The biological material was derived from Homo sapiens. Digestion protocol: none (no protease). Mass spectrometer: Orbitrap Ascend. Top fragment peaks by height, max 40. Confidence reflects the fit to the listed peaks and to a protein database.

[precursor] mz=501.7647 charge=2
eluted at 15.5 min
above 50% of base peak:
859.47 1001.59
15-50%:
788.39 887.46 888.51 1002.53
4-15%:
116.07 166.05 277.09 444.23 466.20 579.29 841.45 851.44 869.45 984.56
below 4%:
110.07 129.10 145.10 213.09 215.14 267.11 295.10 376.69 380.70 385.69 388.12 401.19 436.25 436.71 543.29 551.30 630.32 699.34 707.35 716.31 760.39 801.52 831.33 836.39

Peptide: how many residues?
Length: 9 residues.

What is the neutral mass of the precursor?
1001.515 Da, the result of (m/z minus 1.00728) times 2.

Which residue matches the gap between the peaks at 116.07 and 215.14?
Spacing 99.07 -> valine (V), residue mass 99.07.

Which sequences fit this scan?
REKESSAVP
Probability correct: 99%
Could also be: none close

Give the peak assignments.
859.47 [a8], 887.46 [b8], 1002.53 [prec], 788.39 [b7], 444.23 [b8++], 116.07 [y1], 869.45 [b8-H2O], 385.69 [b7-H2O++], 543.29 [b4], 760.39 [a7], 630.32 [b5], 215.14 [y2], 699.34 [b6-H2O]

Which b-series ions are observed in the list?
b4, b5, b7 and b8.